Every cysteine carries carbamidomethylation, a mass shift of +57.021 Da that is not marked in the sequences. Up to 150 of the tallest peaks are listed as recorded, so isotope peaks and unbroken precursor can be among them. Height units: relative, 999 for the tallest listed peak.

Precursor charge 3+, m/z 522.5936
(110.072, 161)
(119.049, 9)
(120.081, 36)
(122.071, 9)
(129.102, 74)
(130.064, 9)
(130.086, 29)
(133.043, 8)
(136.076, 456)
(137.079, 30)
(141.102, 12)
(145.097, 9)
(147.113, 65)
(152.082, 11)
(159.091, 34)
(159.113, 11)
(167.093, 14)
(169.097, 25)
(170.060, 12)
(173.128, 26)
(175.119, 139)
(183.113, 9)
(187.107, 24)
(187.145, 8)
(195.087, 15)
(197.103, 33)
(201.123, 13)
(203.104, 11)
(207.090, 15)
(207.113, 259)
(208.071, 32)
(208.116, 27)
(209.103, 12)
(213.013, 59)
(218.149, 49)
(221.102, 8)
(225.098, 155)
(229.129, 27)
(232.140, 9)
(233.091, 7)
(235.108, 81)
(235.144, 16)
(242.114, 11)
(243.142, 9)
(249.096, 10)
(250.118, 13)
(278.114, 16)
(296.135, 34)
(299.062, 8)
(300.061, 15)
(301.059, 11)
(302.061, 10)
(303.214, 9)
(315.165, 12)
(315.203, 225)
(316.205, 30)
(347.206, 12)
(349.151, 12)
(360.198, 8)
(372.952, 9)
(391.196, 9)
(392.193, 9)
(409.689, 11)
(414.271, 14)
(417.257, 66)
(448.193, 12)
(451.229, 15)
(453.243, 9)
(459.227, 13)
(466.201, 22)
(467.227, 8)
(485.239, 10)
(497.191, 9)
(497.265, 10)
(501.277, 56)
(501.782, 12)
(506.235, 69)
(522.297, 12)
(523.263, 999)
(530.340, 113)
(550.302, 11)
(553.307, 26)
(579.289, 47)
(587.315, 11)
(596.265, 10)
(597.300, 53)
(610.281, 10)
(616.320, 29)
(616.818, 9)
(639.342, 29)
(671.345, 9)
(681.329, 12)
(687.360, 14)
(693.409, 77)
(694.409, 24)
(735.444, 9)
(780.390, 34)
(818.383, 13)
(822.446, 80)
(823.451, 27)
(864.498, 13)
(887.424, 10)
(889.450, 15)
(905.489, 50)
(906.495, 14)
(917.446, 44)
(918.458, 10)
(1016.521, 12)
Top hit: SHATSLM[Oxidation]EYINKR
Est. probability: 90%
Modified residues: oxidation on M7; Calculated mass: 1564.7668 Da; Error: -5.0 ppm; Explained intensity: 37%; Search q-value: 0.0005; Source protein: Ferritin (DPMN_167929, A0A9D4IZ26); Protein's organism: Dreissena polymorpha; Measured neutral mass: 1564.759 Da
Annotation: 110.072 = imm H | 136.076 = imm Y | 137.079 = imm Y+i | 173.128 = int. SL-CO | 175.119 = y1 | 183.113 = int. SL-H2O | 197.103 = a2 | 201.123 = int. SL | 207.090 = b2-H2O | 209.103 = int. HA | 225.098 = b2 | 296.135 = b3 | 303.214 = y2 | 347.206 = y5²⁺ | 391.196 = int. YIN | 417.257 = y3 | 453.243 = y7-CH4SO²⁺ | 466.201 = b5-H2O | 485.239 = y7²⁺ | 530.340 = y4 | 579.289 = b6-H2O | 597.300 = b6 | 639.342 = y11-CH4SO²⁺ | 671.345 = y11²⁺ | 693.409 = y5 | 694.409 = y5+i | 822.446 = y6 | 823.451 = y6+i | 905.489 = y7-CH4SO | 906.495 = y7-CH4SO+i

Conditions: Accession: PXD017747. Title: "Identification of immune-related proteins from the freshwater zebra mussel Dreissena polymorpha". The specimen is from Dreissena polymorpha. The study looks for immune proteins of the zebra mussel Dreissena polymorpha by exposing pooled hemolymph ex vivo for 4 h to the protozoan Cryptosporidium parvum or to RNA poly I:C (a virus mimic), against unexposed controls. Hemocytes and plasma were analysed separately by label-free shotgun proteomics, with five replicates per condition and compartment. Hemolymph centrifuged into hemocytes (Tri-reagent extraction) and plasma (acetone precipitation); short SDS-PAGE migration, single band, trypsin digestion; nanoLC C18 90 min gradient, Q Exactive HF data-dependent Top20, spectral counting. The peptides result from digestion with trypsin. Note that the instrument was Q Exactive HF.